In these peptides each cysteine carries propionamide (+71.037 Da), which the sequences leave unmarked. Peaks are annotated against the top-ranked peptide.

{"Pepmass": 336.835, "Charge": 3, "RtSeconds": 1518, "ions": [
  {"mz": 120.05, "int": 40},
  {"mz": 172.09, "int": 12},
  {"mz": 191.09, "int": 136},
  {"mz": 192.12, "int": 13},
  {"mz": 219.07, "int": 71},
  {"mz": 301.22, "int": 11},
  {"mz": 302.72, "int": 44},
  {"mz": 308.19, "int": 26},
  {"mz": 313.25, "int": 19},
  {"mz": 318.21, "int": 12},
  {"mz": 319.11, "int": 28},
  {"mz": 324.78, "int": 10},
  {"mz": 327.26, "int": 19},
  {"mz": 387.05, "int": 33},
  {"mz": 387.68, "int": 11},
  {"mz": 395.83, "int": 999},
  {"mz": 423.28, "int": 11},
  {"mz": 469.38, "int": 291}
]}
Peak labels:
* 302.72 = y_5^2
* 395.83 = y_6^2
* 469.38 = y_7^2
* 219.07 = b_2
* 191.09 = a_2
* 120.05 = immonium F
Interpretation: AFWGDKER
Match probability: 0.90
Modifications: none
Formula: C46H65N13O13
Monoisotopic mass: 1007.4825 Da
Intensity explained: 89%
Bonds covered: 3 of 7
Precursor neutral mass: 1007.483 Da

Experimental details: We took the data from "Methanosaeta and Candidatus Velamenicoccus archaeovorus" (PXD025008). Sample conditions: run type: fraction series; organism: Methanosaeta and Candidatus Velamenicoccus archaeovorus (enrichment culture); material: cells; medium: methanogenic medium with limonene as carbon source; fraction: gel slice 02. Proteins were subjected to digestion with trypsin. Mass spectrometer LTQ Orbitrap Velos, fragmentation CID. Fragments were measured at unit resolution, so match them within 0.5 m/z.